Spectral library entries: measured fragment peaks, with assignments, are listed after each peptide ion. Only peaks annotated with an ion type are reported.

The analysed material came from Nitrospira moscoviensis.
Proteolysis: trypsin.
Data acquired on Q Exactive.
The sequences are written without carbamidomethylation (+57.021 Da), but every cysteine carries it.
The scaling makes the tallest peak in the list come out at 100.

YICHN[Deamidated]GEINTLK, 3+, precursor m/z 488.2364
(110.071,19) = imm. H
(129.102,21) = y_1-H2O
(130.086,12) = y_1-NH3
(133.043,3) = imm. C(cam)
(136.075,100) = imm. Y
(147.112,20) = y_1
(216.097,3) = NT internal
(249.158,24) = a_2
(260.196,6) = y_2
(270.101,4) = CH-CO internal
(298.095,15) = CH internal
(361.243,4) = y_3
(413.122,4) = CHN[Deamidated] internal
(475.284,5) = y_4
(504.755,3) = y_9-H2O++
(513.761,5) = y_9++
(585.266,3) = y_10-NH3++
(588.362,4) = y_5
(774.428,8) = y_7
(889.456,10) = y_8
Assignment confidence: secure